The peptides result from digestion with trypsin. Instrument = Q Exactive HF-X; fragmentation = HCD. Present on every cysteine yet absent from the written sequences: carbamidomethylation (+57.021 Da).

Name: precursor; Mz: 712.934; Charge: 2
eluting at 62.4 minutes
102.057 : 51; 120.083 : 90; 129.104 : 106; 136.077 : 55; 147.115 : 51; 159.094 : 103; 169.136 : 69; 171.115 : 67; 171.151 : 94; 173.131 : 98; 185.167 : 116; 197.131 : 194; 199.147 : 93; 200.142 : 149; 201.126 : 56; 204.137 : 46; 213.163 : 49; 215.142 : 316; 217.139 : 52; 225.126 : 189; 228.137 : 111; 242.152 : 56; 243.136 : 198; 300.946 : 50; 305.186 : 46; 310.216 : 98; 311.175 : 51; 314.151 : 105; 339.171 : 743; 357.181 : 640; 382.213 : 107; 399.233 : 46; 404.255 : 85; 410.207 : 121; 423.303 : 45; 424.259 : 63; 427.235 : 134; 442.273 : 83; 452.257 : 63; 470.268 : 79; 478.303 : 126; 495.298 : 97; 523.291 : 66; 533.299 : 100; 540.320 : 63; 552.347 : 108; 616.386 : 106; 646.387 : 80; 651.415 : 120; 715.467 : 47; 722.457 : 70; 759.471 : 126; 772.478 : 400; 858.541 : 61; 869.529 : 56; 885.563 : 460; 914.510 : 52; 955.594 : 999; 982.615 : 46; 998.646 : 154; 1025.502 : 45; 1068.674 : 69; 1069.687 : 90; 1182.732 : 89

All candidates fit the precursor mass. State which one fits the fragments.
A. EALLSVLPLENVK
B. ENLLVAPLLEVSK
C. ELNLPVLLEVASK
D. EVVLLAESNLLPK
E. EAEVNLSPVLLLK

C
Match counts for b and y ions: 1 for A, 6 for B, 14 for C, 1 for D and 1 for E.

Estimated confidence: firm, 99%
What each peak is:
y1	147.12
y3	305.19
y4	404.26
y5	533.30
y6	646.39
y7	759.47
y8	858.54
y9	955.59
y9++	478.30
y10	1068.67
y11	1182.73
b2	243.14
b3	357.18
b4	470.27
y1-H2O	129.10
b2-H2O	225.13
b3-H2O	339.17
b4-H2O	452.26
a1	102.06
a2	215.14
a4	442.27
int PV-CO	169.14
int VL-CO	185.17
int PV	197.13
int LN-CO	200.14
int VL	213.16
int LN	228.14
int LPV	310.22
int LPVL	423.30
int NLPV	424.26
int PVLLE	552.35
int PVLLEV	651.42
Likely also present: LGANAILGVSIAVAR, 2+, precursor 712.94. Ions: b2 171.12, b3 242.15, b5 427.24, b6 540.32, y6 616.39, y8 772.48, y9 885.56, y10 998.65, y11 1069.69